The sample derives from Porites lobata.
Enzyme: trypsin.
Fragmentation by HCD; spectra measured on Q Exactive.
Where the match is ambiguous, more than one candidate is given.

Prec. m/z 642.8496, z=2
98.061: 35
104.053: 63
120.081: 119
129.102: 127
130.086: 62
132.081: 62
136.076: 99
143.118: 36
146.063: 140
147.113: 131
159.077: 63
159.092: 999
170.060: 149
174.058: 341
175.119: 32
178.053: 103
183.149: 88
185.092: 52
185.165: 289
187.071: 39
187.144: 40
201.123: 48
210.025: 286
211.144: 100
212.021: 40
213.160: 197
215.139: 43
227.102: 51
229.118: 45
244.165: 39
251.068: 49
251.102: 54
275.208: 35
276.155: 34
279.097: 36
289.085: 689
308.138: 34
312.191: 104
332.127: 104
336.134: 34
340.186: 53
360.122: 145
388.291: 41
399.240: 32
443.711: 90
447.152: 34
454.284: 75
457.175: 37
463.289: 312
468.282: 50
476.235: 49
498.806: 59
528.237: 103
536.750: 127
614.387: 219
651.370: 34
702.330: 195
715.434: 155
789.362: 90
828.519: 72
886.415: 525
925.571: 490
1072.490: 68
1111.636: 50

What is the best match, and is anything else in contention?
[Acetyl]-MDAPLTPELKK, probability 99%

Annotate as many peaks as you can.
imm(M) at 104.05; y1-H2O at 129.10; y1-NH3 at 130.09; a1 at 146.06; y1 at 147.11; b1 at 174.06; y2 at 275.21; b2 at 289.09; internal PLT at 312.19; a3 at 332.13; internal PEL at 340.19; b3 at 360.12; y3 at 388.29; y8-H2O^2 at 454.28; b4 at 457.18; y8^2 at 463.29; internal PELK at 468.28; y9^2 at 498.81; y5 at 614.39; internal PLTPEL at 651.37; y6 at 715.43; y7 at 828.52; y8 at 925.57; y10 at 1111.64

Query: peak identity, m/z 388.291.
The peak at m/z 388.291 is y3: the last 3 residues (LKK), charge 1+.

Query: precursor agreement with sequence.
Using the theoretical m/z of 642.8470, one obtains an error of +4.0 ppm.

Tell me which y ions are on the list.
y1, y2, y3, y5, y6, y7, y8, y9 and y10.